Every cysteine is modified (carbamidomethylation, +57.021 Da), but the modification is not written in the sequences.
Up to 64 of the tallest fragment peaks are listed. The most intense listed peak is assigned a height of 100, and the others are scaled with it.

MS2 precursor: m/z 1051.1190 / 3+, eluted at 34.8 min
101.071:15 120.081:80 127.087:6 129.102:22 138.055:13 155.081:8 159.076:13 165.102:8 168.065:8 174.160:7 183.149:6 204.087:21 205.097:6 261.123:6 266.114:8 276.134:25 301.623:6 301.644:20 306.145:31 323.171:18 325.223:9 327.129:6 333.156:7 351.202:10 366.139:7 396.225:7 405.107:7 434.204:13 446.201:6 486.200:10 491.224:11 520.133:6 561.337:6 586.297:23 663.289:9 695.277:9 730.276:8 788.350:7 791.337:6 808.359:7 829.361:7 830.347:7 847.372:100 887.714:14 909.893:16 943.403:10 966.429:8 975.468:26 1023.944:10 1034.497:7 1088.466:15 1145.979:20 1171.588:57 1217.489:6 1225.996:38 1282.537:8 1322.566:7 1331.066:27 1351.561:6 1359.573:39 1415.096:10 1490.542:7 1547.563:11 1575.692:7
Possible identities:
1. TGFQGPLCDEDINECEDPVKPSGGCNQK, very strong
Mods: only the fixed ones | Formula: C128H199N37O50S3 | Calculated monoisotopic mass: 3150.3329 Da | Bonds covered: 16 of 27 | Source protein: Vitamin K-dependent protein S (pros1.L, A0A8J0UCB6) | Taxon: Xenopus laevis | Measured neutral mass: 3150.335 Da
Ions assigned:
663.29	y6
847.37	y8
975.47	y9
1171.59	y11
586.30	y11++
1575.69	y14
788.35	y14++
909.89	y16++
966.43	y17++
1023.94	y18++
1088.47	y19++
1145.98	y20++
1226.00	y21++
1282.54	y22++
1331.07	y23++
1359.57	y24++
159.08	b2
306.15	b3
434.20	b4
491.22	b5
129.10	y1-H2O
829.36	y8-H2O
830.35	y8-NH3
1217.49	y21-NH3++
1415.10	y25-NH3++
127.09	int(GP-CO)
155.08	int(GP)
205.10	int(GF)
276.13	int(FQ)
325.22	int(PVK)
333.16	int(GFQ)
396.23	int(QGPL)
405.11	int(CDE)
486.20	int(PLCD)
520.13	int(CDED)
730.28	int(PLCDED)
101.07	imm(Q)
120.08	imm(F)

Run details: Taxon: Xenopus laevis. Stage NF60 calvaria cleaned with collagenase/trypsin and dried, chondroitinase-treated, then extracted sequentially with 4 M guanidine (E1) and 0.5 M EDTA (E2). SP3 cleanup and trypsin digestion, reversed-phase nanoLC on UltiMate 3000 with Q Exactive HF-X, HCD. Sample conditions: material: calvaria bone (frontoparietal); time: stage NF60 (metamorphic tadpole). Enzyme: trypsin. The mass spectrometer used was Q Exactive HF-X, with HCD as the fragmentation method.